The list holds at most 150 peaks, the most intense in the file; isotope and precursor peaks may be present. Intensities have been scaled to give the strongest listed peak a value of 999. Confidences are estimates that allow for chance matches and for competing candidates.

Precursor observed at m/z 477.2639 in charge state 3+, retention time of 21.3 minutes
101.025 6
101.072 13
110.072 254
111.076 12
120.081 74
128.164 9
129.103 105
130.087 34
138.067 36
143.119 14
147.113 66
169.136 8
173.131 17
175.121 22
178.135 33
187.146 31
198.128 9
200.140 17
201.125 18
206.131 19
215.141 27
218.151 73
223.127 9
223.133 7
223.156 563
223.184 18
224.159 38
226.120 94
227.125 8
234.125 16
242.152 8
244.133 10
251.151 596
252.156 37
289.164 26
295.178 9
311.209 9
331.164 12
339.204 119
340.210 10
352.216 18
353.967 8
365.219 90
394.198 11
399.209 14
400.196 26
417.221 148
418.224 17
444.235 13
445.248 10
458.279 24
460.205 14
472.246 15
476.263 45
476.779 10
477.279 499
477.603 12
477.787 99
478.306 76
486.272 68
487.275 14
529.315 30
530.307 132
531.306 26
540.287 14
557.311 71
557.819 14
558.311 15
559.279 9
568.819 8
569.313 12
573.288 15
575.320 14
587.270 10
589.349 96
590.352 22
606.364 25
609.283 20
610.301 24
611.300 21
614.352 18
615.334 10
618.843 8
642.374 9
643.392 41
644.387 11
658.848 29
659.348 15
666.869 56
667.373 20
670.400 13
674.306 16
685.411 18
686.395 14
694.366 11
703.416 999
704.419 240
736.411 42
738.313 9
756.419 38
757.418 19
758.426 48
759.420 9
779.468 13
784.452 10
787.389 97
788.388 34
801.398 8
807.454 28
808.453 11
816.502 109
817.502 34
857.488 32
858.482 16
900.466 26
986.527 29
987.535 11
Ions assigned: 175.121: y1, 289.164: y2, 417.221: y3, 530.307: y4, 643.392: y5, 758.426: y6, 857.488: y7, 986.527: y8, 615.334: y10(2+), 658.848: y11(2+), 201.125: b2, 573.288: b5, 787.389: b7, 394.198: b7(2+), 900.466: b8, 399.209: y3-18, 400.196: y3-17, 173.131: a2, 101.072: immonium Q, 418.224: y3 13C, 531.306: y4 13C, 659.348: y11(2+) 13C, 788.388: b7 13C, 987.535: y8 13C
Assignment: LSDKEVDILQNR, very likely, 90%
Modifications: none
Molecular formula: C60H104N18O22
Calculated monoisotopic mass: 1428.7573 Da
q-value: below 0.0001
Observed mass: 1428.770 Da
Likely also present: HLPQIFAK, 2+, precursor 477.28. Ions: 147.113: y1, 218.151: y2, 251.151: b2, 365.219: y3, 476.263: b4, 478.306: y4, 589.349: b5, 606.364: y5, 703.416: y6, 807.454: b7, 816.502: y7

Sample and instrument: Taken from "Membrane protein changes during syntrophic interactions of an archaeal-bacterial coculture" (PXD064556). Species in the dataset: Nitratidesulfovibrio vulgaris str. Hildenborough and Methanococcus maripaludis S2. Recorded for this sample: material: whole cells; medium: CCMA medium, anaerobic, 37 °C; time: stationary phase. The proteins were cleaved with trypsin. How were the spectra acquired? On Orbitrap Exploris 480, using HCD.